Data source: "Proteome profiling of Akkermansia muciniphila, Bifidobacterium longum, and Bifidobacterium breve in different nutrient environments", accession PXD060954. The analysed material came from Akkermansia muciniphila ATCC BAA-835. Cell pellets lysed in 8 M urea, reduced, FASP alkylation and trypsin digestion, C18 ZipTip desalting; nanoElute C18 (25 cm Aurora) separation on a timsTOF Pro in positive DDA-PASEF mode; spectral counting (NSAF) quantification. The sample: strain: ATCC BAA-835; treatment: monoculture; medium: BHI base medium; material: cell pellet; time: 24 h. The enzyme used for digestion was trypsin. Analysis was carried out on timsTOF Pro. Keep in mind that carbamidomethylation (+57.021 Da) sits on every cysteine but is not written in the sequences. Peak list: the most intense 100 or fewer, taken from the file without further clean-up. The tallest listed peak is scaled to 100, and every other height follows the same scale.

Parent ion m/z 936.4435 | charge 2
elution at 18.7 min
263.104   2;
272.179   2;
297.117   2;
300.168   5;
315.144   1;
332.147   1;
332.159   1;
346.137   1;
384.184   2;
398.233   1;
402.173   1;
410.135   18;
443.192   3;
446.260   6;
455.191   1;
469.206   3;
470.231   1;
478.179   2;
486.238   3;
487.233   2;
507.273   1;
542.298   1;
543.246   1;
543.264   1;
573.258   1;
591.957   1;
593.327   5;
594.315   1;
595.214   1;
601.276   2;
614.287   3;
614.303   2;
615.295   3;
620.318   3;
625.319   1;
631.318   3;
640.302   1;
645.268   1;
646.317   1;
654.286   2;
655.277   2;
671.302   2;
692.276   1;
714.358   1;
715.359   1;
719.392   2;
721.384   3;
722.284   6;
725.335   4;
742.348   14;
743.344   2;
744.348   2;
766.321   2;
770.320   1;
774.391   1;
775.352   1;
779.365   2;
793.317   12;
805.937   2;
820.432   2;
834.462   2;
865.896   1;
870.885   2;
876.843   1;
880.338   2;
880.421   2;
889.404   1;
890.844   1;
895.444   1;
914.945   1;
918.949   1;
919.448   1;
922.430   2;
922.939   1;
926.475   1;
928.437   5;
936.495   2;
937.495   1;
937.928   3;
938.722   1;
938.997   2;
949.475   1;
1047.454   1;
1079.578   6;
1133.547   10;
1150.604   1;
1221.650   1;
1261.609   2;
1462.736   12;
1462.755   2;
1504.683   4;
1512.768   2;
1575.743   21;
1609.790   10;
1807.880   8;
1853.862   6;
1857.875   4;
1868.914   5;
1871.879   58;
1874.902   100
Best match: FDM(ox)PSGAASASLQFDIAK [99%]
Modified residues: oxidation on M3 | Precursor mass error: -2.5 ppm | Protein match: Ice-binding protein C-terminal domain-containing protein (Amuc_2165, B2UPU4) | Protein positions: 109-126 | Precursor neutral mass: 1870.872 Da
Fragment matches:
mz,ion
263.10,b2+
346.14,b3-CH4SO+
410.14,b3+
443.19,b4-CH4SO+
446.26,y4+
593.33,y5+
631.32,y13-NH3++
721.38,y6+
722.28,b7+
793.32,b8+
834.46,y7+
880.34,b9+
1079.58,y10+
1150.60,y11+
1221.65,y12+
1462.76,y15+
1609.79,y16+
1871.88,precursor+